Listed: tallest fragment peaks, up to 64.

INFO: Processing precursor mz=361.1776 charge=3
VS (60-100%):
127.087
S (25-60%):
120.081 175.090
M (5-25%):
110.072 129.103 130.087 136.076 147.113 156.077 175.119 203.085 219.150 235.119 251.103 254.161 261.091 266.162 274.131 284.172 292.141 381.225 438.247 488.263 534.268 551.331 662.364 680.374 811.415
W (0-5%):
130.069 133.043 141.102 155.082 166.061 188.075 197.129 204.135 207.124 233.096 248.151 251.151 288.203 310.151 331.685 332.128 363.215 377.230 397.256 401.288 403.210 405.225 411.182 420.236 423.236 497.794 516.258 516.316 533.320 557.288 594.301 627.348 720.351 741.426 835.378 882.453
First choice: FVDYC[+57.0215]LHK
Confidence: 99%
Alternatives: none
Modified residues: carbamidomethylation on C5
Explained intensity: 28%
Backbone bonds with an ion: 6 of 7
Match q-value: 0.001
Taxon: Mus musculus
Measured neutral mass: 1080.511 Da
Peak identities:
- 120.081: immonium F
- 110.072: immonium H
- 284.172: y2+
- 266.162: y2-H2O+
- 129.103: y1-H2O+
- 136.076: immonium Y
- 147.113: y1+
- 130.087: y1-NH3+
- 219.150: a2+
- 557.288: y4+
- 835.378: y6+
- 411.182: int(C[+57.0215]LH)
- 133.043: immonium C(cam)
- 397.256: y3+
- 720.351: y5+

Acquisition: The biological source of the sample is Mus musculus. Experimental condition: strain: C57BL/6J; material: isolated lung alveolar type 2 cells; genotype: Sftpc I73T knock-in with Emc3 deletion in AT2 cells (I73T/CreERT;Emc3 flox/flox). The protease here was trypsin. Mass spectrometer Q Exactive HF, fragmentation HCD.